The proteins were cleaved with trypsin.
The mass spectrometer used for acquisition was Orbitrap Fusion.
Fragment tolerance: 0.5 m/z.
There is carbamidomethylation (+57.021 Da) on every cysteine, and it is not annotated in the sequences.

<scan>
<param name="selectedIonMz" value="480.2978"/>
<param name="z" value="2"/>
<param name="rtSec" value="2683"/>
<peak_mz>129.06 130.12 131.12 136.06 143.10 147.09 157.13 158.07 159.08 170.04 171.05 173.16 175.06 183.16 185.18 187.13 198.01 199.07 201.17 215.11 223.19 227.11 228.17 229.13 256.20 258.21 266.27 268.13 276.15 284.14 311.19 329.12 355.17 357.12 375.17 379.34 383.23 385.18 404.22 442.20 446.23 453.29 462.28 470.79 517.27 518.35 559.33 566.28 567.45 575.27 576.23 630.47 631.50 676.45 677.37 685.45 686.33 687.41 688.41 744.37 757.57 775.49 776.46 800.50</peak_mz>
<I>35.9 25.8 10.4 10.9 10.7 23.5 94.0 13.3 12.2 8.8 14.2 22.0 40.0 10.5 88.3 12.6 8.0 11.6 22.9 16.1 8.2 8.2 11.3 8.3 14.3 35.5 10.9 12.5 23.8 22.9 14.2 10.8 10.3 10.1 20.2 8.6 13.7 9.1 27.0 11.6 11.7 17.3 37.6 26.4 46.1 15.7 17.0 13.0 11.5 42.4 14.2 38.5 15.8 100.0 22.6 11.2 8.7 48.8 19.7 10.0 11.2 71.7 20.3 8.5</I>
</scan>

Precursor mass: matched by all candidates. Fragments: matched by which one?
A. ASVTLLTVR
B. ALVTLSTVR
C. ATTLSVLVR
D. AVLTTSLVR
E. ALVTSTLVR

Option B, ALVTLSTVR. Matches (b and y ions) = 5 for A, 10 for B, 3 for C, 7 for D and 8 for E.

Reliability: 99%
Assigned peaks:
mz,ion
676.45,y6+
157.13,a2+
185.18,b2+
775.49,y7+
575.27,y5+
175.06,y1+
462.28,y4+
284.14,b3+
677.37,y6+ isotope
776.46,y7+ isotope
375.17,y3+
256.20,a3+ or y2-H2O+
576.23,y5+ isotope
266.27,b3-H2O+
385.18,b4+